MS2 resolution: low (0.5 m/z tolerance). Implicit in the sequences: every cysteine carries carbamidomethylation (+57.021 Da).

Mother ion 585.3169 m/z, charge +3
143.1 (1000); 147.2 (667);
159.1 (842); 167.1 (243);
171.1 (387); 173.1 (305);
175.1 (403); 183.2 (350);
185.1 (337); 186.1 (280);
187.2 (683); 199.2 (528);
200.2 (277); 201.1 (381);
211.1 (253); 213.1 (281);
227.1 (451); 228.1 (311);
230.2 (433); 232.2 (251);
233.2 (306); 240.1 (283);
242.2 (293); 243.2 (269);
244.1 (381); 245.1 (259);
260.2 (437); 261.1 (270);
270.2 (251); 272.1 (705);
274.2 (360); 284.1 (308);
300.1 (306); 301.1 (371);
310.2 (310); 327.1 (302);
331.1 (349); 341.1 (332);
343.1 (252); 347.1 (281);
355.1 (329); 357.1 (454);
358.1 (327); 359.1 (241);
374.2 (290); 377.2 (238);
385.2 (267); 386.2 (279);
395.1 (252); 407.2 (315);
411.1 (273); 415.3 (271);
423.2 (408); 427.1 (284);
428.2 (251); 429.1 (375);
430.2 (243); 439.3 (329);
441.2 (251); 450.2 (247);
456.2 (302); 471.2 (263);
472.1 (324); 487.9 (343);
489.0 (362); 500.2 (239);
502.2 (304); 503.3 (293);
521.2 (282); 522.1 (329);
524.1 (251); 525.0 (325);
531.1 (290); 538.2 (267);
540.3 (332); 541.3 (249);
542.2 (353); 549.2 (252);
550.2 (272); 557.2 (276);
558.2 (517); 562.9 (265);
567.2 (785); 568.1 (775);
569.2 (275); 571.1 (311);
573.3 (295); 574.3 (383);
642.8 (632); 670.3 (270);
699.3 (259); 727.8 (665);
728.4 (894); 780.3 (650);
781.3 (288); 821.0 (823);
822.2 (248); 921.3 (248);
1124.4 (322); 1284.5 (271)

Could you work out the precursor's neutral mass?
1752.929 Da, which is the difference m/z − 1.00728 multiplied by 3.

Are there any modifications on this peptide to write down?
No, nothing to report.

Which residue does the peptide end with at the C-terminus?
K = lysine.

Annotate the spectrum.
y1 at 147.2, immonium W at 159.1, y2-H2O at 242.2, y2 at 260.2, a2 at 272.1, b2 at 300.1, b3 at 357.1, y3 at 407.2, y10+++ at 429.1, b8++ at 487.9, y9++ at 562.9, y10++ at 642.8, y11++ or b6-H2O at 699.3, y12++ at 727.8, y6 at 780.3, y6 isotope at 781.3, y13++ at 821.0, y9 at 1124.4, y10 at 1284.5

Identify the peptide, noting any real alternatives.
  IWGLCSEKPLYFIK - 99%

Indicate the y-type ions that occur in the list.
y1, y2, y3, y6, y9, y10, y12 and y13.

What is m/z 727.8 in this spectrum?
Peak m/z 727.8 -> y12++: the last 12 residues (GLCSEKPLYFIK), charge 2+.

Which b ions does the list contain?
b2, b3 and b8.